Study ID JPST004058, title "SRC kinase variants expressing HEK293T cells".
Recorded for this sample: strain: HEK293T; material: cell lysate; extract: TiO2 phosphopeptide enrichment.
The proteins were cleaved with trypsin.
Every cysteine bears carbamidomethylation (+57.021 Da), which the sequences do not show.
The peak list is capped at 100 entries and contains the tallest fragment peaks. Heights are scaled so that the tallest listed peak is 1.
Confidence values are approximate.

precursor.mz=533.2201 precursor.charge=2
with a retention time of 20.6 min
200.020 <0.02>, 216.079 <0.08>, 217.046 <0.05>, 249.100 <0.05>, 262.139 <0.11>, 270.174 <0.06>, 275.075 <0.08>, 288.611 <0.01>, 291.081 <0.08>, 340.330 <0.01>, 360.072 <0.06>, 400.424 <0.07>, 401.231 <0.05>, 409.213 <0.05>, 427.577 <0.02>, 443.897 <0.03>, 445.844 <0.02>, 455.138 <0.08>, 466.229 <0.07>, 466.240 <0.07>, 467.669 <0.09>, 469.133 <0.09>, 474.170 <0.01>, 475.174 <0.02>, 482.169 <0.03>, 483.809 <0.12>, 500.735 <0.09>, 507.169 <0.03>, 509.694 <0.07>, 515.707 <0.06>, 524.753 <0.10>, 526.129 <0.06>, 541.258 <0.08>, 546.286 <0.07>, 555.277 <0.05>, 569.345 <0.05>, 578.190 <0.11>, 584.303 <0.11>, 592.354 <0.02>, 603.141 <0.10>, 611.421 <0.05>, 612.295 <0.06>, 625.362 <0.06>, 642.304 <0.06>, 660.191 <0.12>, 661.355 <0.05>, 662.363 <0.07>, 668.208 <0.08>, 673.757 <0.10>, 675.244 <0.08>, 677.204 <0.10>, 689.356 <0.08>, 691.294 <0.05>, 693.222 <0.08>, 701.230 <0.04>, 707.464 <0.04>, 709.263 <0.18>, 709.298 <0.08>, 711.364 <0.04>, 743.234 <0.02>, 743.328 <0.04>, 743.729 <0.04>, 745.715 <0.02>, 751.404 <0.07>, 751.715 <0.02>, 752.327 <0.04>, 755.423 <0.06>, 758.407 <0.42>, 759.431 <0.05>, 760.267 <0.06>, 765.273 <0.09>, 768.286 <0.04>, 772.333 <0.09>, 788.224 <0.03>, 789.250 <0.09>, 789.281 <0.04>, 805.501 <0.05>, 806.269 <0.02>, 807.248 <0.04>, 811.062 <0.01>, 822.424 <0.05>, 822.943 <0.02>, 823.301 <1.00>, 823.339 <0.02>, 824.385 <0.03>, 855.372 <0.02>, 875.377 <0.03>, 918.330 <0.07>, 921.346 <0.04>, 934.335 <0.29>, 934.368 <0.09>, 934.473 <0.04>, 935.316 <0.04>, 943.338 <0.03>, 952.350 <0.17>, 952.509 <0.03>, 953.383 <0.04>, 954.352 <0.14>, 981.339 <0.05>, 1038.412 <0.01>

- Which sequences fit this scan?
  1. LENY(+79.97)GFDK, 0.99

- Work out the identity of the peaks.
  262.139 [y2] | 409.213 [y3] | 466.229 [y4] | 467.669 [y7-H2O++] | 709.263 [y5] | 806.269 [y6-NH3] | 823.301 [y6] | 934.335 [y7-H2O] | 935.316 [y7-NH3] | 952.350 [y7]